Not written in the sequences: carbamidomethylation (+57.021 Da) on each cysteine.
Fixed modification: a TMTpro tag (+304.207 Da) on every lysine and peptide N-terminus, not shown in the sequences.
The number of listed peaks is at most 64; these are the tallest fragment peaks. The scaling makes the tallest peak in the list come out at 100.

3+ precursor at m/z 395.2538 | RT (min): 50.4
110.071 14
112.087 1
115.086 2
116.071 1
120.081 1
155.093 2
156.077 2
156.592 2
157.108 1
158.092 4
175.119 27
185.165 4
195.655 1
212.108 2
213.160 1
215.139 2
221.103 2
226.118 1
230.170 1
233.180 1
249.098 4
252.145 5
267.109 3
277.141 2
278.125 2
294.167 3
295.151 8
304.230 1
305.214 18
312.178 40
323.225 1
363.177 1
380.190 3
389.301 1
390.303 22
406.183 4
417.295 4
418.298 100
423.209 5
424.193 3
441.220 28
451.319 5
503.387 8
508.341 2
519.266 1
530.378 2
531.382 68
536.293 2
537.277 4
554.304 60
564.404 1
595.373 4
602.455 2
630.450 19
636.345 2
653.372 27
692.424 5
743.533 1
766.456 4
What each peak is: y1 +R (175.119), y2 +H (312.178), y2++ (156.592), y3 +E (441.220), y4 +L (554.304), y5 +V (653.372), y6 +I (766.456), b1 +L (418.298), b2 +I (531.382), b3 +V (630.450), b4 +L (743.533), y1-H2O (157.108), y1-NH3 (158.092), y2-H2O (294.167), y2-NH3 (295.151), y3-H2O (423.209), y3-NH3 (424.193), y3-H2O++ (212.108), y4-H2O (536.293), y4-NH3 (537.277), y5-NH3 (636.345), a1 (390.303), a2 (503.387), a3 (602.455), IV-CO internal (185.165), IV internal (213.160), EH-H2O internal (249.098), EH internal (267.109), LEH internal (380.190), immonium H (110.071), immonium R-NH3 (112.087), intact tag (305.214)
Assignment: LIVLEHR, very strong
Chemical formula: C48[13C]7H95N13[15N]2O13; Precursor error: -1.1 ppm; Backbone bonds with an ion: 6 of 6; Stretches of unproven order: none

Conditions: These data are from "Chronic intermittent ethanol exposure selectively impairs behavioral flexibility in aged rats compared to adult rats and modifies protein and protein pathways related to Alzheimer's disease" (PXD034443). The sample analysed here came from Rattus norvegicus. Conditions of this sample: material: hippocampus; time: aged (70 weeks old at start); tmt mix: ethanol gavage and water gavage rats; fraction: 12. Cleaved with trypsin. These spectra were measured on Q Exactive HF.